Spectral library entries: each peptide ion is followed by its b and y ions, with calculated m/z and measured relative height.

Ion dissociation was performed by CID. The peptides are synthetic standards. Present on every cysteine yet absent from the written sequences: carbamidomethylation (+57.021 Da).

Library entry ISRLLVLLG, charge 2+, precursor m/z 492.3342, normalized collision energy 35
189.123 10 y_2
302.207 8 y_3
341.734 2 b_6++
357.224 2 b_3
398.276 43 b_7++
401.276 5 y_4
435.792 1 y_8++
454.818 100 b_8++
470.309 12 b_4
583.393 9 b_5
682.461 25 b_6
795.545 67 b_7

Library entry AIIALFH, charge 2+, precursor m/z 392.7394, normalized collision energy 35
185.128 33 b_2
298.213 12 b_3
300.679 16 y_5++
303.145 5 y_2
357.221 1 y_6++
369.250 6 b_4
416.229 8 y_3
482.334 4 b_5
487.266 28 y_4
600.350 100 y_5

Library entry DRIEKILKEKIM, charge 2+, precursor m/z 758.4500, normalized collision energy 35
391.237 4 y_3
498.814 8 b_8++
501.823 1 y_8++
514.262 6 b_4
520.280 3 y_4
563.335 7 b_9++
627.382 45 b_10++
642.357 4 b_5
648.375 4 y_5
683.924 100 b_11++
700.937 30 y_11++
868.525 10 b_7
874.543 1 y_7
996.620 15 b_8
1002.638 3 y_8
1125.663 9 b_9
1244.765 1 y_10

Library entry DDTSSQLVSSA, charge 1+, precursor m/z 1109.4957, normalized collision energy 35
604.330 2 y_6
634.231 2 b_6
691.362 1 y_7
747.316 23 b_7
778.394 2 y_8
846.384 100 b_8
879.442 3 y_9
933.416 27 b_9
1020.448 29 b_10

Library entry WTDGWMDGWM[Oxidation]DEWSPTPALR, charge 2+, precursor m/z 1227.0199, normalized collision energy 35
359.240 1 y_3
456.293 21 y_4
460.183 1 b_4
557.341 3 y_5
646.262 4 b_5
654.393 66 y_6
741.425 100 y_7
777.302 3 b_6
892.329 11 b_7
904.393 2 y_15++
927.505 34 y_8
949.351 3 b_8
997.432 5 y_16++
1025.943 11 y_17++
1056.547 32 y_9
1133.980 6 y_19++
1135.430 7 b_9
1171.574 32 y_10
1282.466 6 b_10
1318.610 15 y_11
1397.493 17 b_11
1504.689 5 y_12
1526.535 7 b_12
1561.710 29 y_13
1676.737 19 y_14
1712.615 17 b_13
1799.646 8 b_14
1807.778 17 y_15
1997.747 6 b_16

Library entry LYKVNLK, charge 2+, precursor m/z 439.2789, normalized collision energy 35
147.113 2 y_1
260.197 2 y_2
277.155 15 b_2
301.205 7 y_5++
374.240 6 y_3
382.737 23 y_6++
405.250 1 b_3
473.308 31 y_4
504.318 4 b_4
601.403 100 y_5
618.361 3 b_5
731.445 11 b_6
764.466 16 y_6

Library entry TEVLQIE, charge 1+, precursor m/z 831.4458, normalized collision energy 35
330.166 11 b_3
389.203 7 y_3
443.250 14 b_4
502.287 8 y_4
571.309 37 b_5
601.356 11 y_5
684.393 100 b_6

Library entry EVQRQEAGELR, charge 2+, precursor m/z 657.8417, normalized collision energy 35
288.203 82 y_2
357.177 2 b_3
417.246 1 y_3
474.267 17 y_4
479.757 2 y_8++
513.278 12 b_4
543.786 5 y_9++
545.304 55 y_5
593.320 57 y_10++
641.337 13 b_5
674.347 14 y_6
770.379 39 b_6
802.405 26 y_7
841.416 7 b_7
898.438 10 b_8
1027.480 100 b_9
1140.564 14 b_10

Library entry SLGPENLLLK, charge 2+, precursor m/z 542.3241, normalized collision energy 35
201.123 14 b_2
258.145 4 b_3
260.197 5 y_2
373.281 3 y_3
413.755 17 y_7++
442.266 100 y_8++
486.365 2 y_4
498.808 5 y_9++
600.408 3 y_5
711.367 1 b_7
729.451 2 y_6
824.451 3 b_8
826.503 13 y_7
883.525 99 y_8
937.535 5 b_9

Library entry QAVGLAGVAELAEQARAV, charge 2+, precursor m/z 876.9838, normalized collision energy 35
299.171 6 b_3
345.224 18 y_3
356.193 4 b_4
416.262 15 y_4
469.277 7 b_5
529.285 1 y_10++
540.314 12 b_6
544.320 19 y_5
597.336 4 b_7
607.330 2 y_12++
673.363 47 y_6
696.404 16 b_8
727.902 5 y_15++
744.400 39 y_7
767.441 19 b_9
777.436 10 y_16++
782.926 100 b_16++
812.954 5 y_17++
818.444 95 b_17++
857.484 20 y_8
896.484 7 b_10
986.527 29 y_9
1009.568 16 b_11
1057.564 62 y_10
1080.605 24 b_12
1156.632 10 y_11
1209.647 12 b_13
1213.654 49 y_12
1284.691 19 y_13
1337.706 12 b_14
1397.775 2 y_14
1408.743 12 b_15
1454.796 11 y_15
1553.865 3 y_16

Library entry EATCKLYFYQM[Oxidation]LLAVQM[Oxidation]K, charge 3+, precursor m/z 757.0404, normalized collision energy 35
261.141 4 y_4++
294.148 14 y_2
295.634 6 b_5++
296.660 4 y_5++
302.135 3 b_3
352.176 3 b_6++
353.202 1 y_6++
409.744 10 y_7++
422.207 45 y_3
433.707 3 b_7++
462.165 7 b_4
483.262 13 y_8++
507.242 7 b_8++
521.275 55 y_4
547.291 7 y_9++
590.260 13 b_5
592.312 100 y_5
628.823 23 y_10++
702.357 33 y_11++
703.344 42 b_6
705.396 57 y_6
726.320 54 b_11++
782.862 13 b_12++
783.888 17 y_12++
818.480 23 y_7
839.404 62 b_13++
840.430 36 y_13++
866.408 46 b_7
874.923 49 b_14++
904.478 6 y_14++
924.457 67 b_15++
965.516 23 y_8
984.493 7 y_15++
988.486 14 b_16++
1013.476 16 b_8
1035.017 14 y_16++
1062.004 12 b_17++
1070.536 6 y_17++
1093.574 12 y_9
1176.539 9 b_9
1256.638 1 y_10
1304.598 3 b_10

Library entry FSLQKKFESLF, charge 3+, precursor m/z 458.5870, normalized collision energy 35
166.086 16 y_1
235.108 2 b_2
366.202 1 y_3
440.258 5 b_7++
449.755 4 y_7++
476.250 2 b_4
504.779 3 b_8++
548.295 5 b_9++
570.327 5 y_9++
604.837 100 b_10++
613.843 4 y_10++

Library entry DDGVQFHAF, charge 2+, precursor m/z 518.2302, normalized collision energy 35
166.086 18 y_1
231.061 11 b_2
237.123 4 y_2
288.083 18 b_3
325.158 100 y_5++
374.182 12 y_3
374.692 4 y_6++
387.151 37 b_4
400.172 5 b_7++
403.203 9 y_7++
435.691 39 b_8++
649.309 75 y_5
662.278 5 b_6
748.378 5 y_6
799.337 4 b_7
805.399 19 y_7
870.374 19 b_8